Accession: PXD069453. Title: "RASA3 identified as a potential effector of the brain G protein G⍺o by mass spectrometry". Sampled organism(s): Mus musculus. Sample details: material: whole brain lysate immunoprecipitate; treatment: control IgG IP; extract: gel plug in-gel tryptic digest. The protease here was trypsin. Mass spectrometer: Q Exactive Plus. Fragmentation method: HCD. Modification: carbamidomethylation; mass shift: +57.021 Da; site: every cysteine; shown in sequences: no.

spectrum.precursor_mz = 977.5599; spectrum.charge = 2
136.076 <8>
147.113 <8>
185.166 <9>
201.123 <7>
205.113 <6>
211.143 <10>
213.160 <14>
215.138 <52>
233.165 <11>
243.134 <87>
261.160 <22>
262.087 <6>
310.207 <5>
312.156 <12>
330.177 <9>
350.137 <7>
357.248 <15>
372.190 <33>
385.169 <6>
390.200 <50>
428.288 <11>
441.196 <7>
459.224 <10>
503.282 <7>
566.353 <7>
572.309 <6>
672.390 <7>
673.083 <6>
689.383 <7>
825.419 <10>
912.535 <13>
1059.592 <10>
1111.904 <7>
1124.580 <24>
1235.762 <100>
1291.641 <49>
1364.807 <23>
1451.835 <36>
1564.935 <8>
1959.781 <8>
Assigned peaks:
y1: 147.11
y3: 357.25
y4: 428.29
y8: 912.54
y11: 1235.76
y12: 1364.81
y13: 1451.84
y14: 1564.94
b2: 243.13
b3: 390.20
b4: 503.28
b3-H2O: 372.19
b5-H2O: 572.31
a2: 215.14
int. LS: 201.12
int. PI: 211.14
int. IF-CO: 233.17
int. IF: 261.16
int. PILLE: 566.35
Best candidate: EIFLSQ(deam)PILLELEAPLK
Match confidence: very strong
Not ruled out: -
PTMs: deamidation on Q6; Elemental formula: C93H152N18O27; Precursor mass error: -1.1 ppm; Precursor neutral mass: 1953.105 Da; Order taken from the database: E1-I2, P7-L9, L10-E13, P15-L16